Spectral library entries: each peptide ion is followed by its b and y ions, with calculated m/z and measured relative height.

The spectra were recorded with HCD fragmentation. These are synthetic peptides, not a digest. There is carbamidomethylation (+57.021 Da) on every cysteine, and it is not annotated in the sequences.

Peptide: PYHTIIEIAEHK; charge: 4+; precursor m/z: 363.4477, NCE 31
mz 142.589 intensity 162 y2++
mz 147.113 intensity 344 y1
mz 199.595 intensity 94 b3++
mz 207.111 intensity 130 y3++
mz 242.629 intensity 294 y4++
mz 250.119 intensity 196 b4++
mz 261.123 intensity 58 b2
mz 280.492 intensity 26 y7+++
mz 284.172 intensity 891 y2
mz 299.171 intensity 69 y5++
mz 306.661 intensity 280 b5++
mz 318.187 intensity 17 y8+++
mz 351.869 intensity 30 y9+++
mz 398.182 intensity 247 b3
mz 413.214 intensity 318 y3
mz 420.235 intensity 150 y7++
mz 427.724 intensity 103 b7++
mz 476.777 intensity 32 y8++
mz 484.251 intensity 1000 y4
mz 499.230 intensity 274 b4
mz 519.785 intensity 39 b9++
mz 597.336 intensity 518 y5
mz 612.314 intensity 382 b5
mz 725.398 intensity 111 b6
mz 726.378 intensity 285 y6
mz 854.441 intensity 264 b7
mz 1038.562 intensity 21 b9

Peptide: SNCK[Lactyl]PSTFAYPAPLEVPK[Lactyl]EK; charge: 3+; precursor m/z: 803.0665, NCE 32
mz 147.113 intensity 204 y1
mz 202.082 intensity 73 b2
mz 276.155 intensity 38 y2
mz 287.166 intensity 31 y4++
mz 506.290 intensity 845 y8++
mz 541.808 intensity 68 y9++
mz 562.229 intensity 12 b4
mz 573.324 intensity 1000 y4
mz 590.335 intensity 101 y10++
mz 671.866 intensity 61 y11++
mz 698.814 intensity 6 b12++
mz 746.314 intensity 24 b6
mz 801.435 intensity 357 y6
mz 803.882 intensity 7 b14++
mz 914.519 intensity 196 y7
mz 917.938 intensity 27 b16++
mz 1011.572 intensity 517 y8
mz 1082.609 intensity 132 y9
mz 1179.662 intensity 343 y10
mz 1342.725 intensity 36 y11

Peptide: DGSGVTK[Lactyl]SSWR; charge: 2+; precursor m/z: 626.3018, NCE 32
mz 173.056 intensity 221 b2
mz 175.119 intensity 140 y1
mz 260.088 intensity 100 b3
mz 317.109 intensity 183 b4
mz 361.198 intensity 44 y2
mz 416.178 intensity 113 b5
mz 418.717 intensity 95 y6++
mz 446.206 intensity 25 b9++
mz 448.230 intensity 93 y3
mz 517.225 intensity 12 b6
mz 535.262 intensity 428 y4
mz 735.378 intensity 371 y5
mz 836.426 intensity 1000 y6
mz 935.495 intensity 104 y7
mz 992.516 intensity 163 y8
mz 1079.548 intensity 30 y9

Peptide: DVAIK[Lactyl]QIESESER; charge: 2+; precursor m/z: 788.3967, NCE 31
mz 175.119 intensity 1000 y1
mz 215.103 intensity 431 b2
mz 286.140 intensity 658 b3
mz 304.162 intensity 29 y2
mz 391.194 intensity 148 y3
mz 399.224 intensity 203 b4
mz 589.288 intensity 43 y9++
mz 599.340 intensity 67 b5
mz 607.268 intensity 306 y5
mz 681.349 intensity 239 y11++
mz 736.311 intensity 144 y6
mz 849.395 intensity 317 y7
mz 977.453 intensity 332 y8
mz 1056.557 intensity 28 b9
mz 1177.570 intensity 151 y9
mz 1290.654 intensity 21 y10
mz 1361.691 intensity 548 y11

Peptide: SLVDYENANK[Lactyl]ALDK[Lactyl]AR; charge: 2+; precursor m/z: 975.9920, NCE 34
mz 175.119 intensity 343 y1
mz 201.123 intensity 832 b2
mz 246.156 intensity 218 y2
mz 300.192 intensity 101 b3
mz 415.219 intensity 197 b4
mz 446.272 intensity 694 y3
mz 561.299 intensity 488 y4
mz 578.282 intensity 62 b5
mz 674.383 intensity 457 y5
mz 707.325 intensity 56 b6
mz 745.420 intensity 781 y6
mz 892.405 intensity 52 b8
mz 945.536 intensity 381 y7
mz 1006.448 intensity 41 b9
mz 1059.579 intensity 752 y8
mz 1130.616 intensity 519 y9
mz 1206.564 intensity 49 b10
mz 1244.659 intensity 1000 y10
mz 1373.702 intensity 680 y11
mz 1536.765 intensity 339 y12
mz 1651.792 intensity 437 y13
mz 1750.861 intensity 93 y14

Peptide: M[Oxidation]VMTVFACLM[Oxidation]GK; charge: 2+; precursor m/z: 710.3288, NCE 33
mz 147.113 intensity 98 y1
mz 204.134 intensity 155 y2
mz 247.111 intensity 1000 b2
mz 351.170 intensity 263 y3
mz 378.152 intensity 532 b3
mz 464.254 intensity 161 y4
mz 479.199 intensity 117 b4

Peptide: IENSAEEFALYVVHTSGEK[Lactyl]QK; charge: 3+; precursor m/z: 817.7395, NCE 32
mz 147.113 intensity 209 y1
mz 243.134 intensity 1000 b2
mz 275.171 intensity 112 y2
mz 357.177 intensity 135 b3
mz 425.219 intensity 78 y7++
mz 444.209 intensity 124 b4
mz 475.287 intensity 148 y3
mz 493.749 intensity 52 y8++
mz 515.246 intensity 15 b5
mz 543.283 intensity 134 y9++
mz 592.817 intensity 38 y10++
mz 644.289 intensity 45 b6
mz 661.352 intensity 217 y5
mz 730.891 intensity 96 y12++
mz 748.384 intensity 251 y6
mz 766.409 intensity 198 y13++
mz 839.944 intensity 88 y14++
mz 849.431 intensity 346 y7
mz 852.417 intensity 9 b15++
mz 904.465 intensity 205 y15++
mz 924.444 intensity 11 b17++
mz 968.986 intensity 146 y16++
mz 986.490 intensity 370 y8
mz 1004.505 intensity 54 y17++
mz 1048.021 intensity 243 y18++
mz 1085.559 intensity 336 y9
mz 1104.521 intensity 17 b10
mz 1105.042 intensity 101 y19++
mz 1169.563 intensity 25 y20++
mz 1184.627 intensity 182 y10
mz 1347.690 intensity 326 y11
mz 1460.774 intensity 156 y12
mz 1531.812 intensity 14 y13
mz 1678.880 intensity 35 y14
mz 1790.859 intensity 30 b16

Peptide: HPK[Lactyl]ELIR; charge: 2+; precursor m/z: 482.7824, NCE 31
mz 175.119 intensity 307 y1
mz 235.119 intensity 258 b2
mz 282.642 intensity 2 b4++
mz 288.203 intensity 12 y2
mz 339.184 intensity 21 b5++
mz 365.727 intensity 13 y5++
mz 395.727 intensity 6 b6++
mz 401.287 intensity 37 y3
mz 414.253 intensity 887 y6++
mz 435.235 intensity 21 b3
mz 530.330 intensity 166 y4
mz 564.278 intensity 28 b4
mz 677.362 intensity 44 b5
mz 730.446 intensity 256 y5
mz 790.446 intensity 26 b6
mz 827.499 intensity 1000 y6

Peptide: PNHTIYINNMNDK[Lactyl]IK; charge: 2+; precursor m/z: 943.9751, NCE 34
mz 147.113 intensity 591 y1
mz 212.103 intensity 149 b2
mz 260.197 intensity 595 y2
mz 349.162 intensity 500 b3
mz 450.210 intensity 528 b4
mz 460.313 intensity 435 y3
mz 563.294 intensity 202 b5
mz 575.340 intensity 161 y4
mz 689.383 intensity 442 y5
mz 726.357 intensity 216 b6
mz 820.423 intensity 168 y6
mz 838.427 intensity 166 y13++
mz 1048.509 intensity 516 y8
mz 1161.593 intensity 550 y9
mz 1324.657 intensity 1000 y10
mz 1427.637 intensity 184 b12
mz 1437.741 intensity 481 y11

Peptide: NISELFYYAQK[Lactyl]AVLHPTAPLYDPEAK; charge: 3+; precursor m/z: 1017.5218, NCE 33
mz 147.113 intensity 56 y1
mz 218.150 intensity 292 y2
mz 228.134 intensity 487 b2
mz 315.166 intensity 96 b3
mz 347.193 intensity 20 y3
mz 444.209 intensity 199 b4
mz 444.245 intensity 1000 y4
mz 557.293 intensity 76 b5
mz 559.272 intensity 95 y5
mz 704.361 intensity 40 b6
mz 722.336 intensity 36 y6
mz 867.425 intensity 41 b7
mz 911.491 intensity 31 y16++
mz 932.472 intensity 266 y8
mz 975.520 intensity 36 y17++
mz 1003.509 intensity 51 y9
mz 1011.039 intensity 82 y18++
mz 1092.570 intensity 96 y19++
mz 1104.557 intensity 53 y10
mz 1174.102 intensity 86 y20++
mz 1201.610 intensity 605 y11
mz 1247.636 intensity 81 y21++
mz 1338.669 intensity 160 y12
mz 1412.216 intensity 27 y24++
mz 1451.753 intensity 113 y13
mz 1452.726 intensity 110 b25++
mz 1550.821 intensity 75 y14
mz 1621.858 intensity 53 y15